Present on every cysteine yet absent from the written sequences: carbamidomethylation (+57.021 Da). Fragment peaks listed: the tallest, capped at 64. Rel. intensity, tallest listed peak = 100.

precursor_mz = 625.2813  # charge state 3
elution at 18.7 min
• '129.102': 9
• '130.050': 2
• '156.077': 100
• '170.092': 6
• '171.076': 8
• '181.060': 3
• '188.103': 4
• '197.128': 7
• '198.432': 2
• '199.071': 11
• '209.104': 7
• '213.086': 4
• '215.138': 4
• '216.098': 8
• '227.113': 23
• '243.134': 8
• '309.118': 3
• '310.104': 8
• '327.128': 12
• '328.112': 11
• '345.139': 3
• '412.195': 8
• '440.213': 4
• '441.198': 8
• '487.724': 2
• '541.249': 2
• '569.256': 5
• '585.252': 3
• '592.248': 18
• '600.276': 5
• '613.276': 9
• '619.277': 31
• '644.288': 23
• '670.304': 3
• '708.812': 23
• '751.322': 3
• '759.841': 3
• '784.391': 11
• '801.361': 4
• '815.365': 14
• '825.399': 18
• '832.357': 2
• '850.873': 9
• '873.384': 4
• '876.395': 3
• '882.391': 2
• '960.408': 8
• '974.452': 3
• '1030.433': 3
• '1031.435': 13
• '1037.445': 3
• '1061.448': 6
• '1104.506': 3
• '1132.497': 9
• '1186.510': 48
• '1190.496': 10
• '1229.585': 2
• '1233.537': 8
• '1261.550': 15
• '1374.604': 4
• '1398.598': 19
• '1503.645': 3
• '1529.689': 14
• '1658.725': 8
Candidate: QSEIETPDRYNEGQAH
Confidence in the match: confident, 99%
PTMs: none
Source protein: Uncharacterized protein (SMACR_05766, A0A8S8ZQQ4)
Position in protein: 50-65
Measured neutral mass: 1872.822 Da
Termini: one end was not made by the enzyme
Peak identities:
y1 156.077
y10 1186.510
prec-H2O³⁺ 619.277
y2 227.113
y12²⁺ 708.812
y11²⁺ 644.288
y12-H2O 1398.598
b14-H2O²⁺ 815.365
y13 1529.689
b3-H2O 327.128
b2-NH3 199.071
b3-NH3 328.112
b15-H2O²⁺ 850.873
y4 412.195
b2 216.098
int. EI 243.134
b4-NH3 441.198
y14 1658.725
y2-H2O 209.104
b5-H2O 569.256
a2 188.103
int. PD 213.086
int. EI-CO 215.138
y15²⁺ 873.384
b4-H2O 440.213
b13-H2O²⁺ 751.322
y8 974.452
b3 345.139
y10-NH3²⁺ 585.252
b6-H2O 670.304
y8²⁺ 487.724
b8-H2O 882.391

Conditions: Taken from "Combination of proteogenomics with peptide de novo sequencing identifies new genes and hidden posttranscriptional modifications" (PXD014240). This one is from Sordaria macrospora. Sample details: strain: R19027 (wild type); genotype: wild type; genome: PRJNA391581; material: mycelium; time: 7 days; medium: BMM liquid medium; method: trypsin digestion, pH 8. Enzyme used for proteolysis: trypsin.